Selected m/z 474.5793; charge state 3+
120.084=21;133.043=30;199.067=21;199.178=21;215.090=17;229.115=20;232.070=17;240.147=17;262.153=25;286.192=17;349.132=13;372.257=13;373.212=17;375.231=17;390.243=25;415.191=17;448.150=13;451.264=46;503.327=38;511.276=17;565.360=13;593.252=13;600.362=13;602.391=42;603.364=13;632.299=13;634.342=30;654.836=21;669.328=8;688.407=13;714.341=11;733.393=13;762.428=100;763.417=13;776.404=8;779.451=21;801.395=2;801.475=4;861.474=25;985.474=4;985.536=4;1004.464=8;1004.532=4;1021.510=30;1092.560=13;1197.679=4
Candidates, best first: {"IDTAC[+57.0215]VC[+57.0215]VLSRK": "99%"}
PTMs: carbamidomethylation on C5 and carbamidomethylation on C7 | Molecular formula: C58H104N18O19S2 | Calculated mass: 1420.7167 Da | Share of listed intensity explained: 44% | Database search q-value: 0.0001 | Taxon: Oryctolagus cuniculus | Measured neutral mass: 1420.716 Da | Order not shown by the fragments: C5-V6, S10-K12
Peak assignments: 133.04: Imm-C(cam), 229.12: b2, 286.19: y2-NH3, 373.21: y3-NH3, 390.24: y3, 448.15: int(DTAC[+57.0215]), 503.33: y4, 511.28: y8++, 602.39: y5, 654.84: y11++, 762.43: y6, 1021.51: y8, 1092.56: y9

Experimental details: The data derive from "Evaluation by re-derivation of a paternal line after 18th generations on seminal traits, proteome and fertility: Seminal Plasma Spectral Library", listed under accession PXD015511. The sample under study is from Oryctolagus cuniculus. The sample: strain: paternal line R; material: seminal plasma; extract: 1D SDS-PAGE gel slices, in-gel trypsin digest. Digestion protease: trypsin. Note that the instrument was TripleTOF 5600.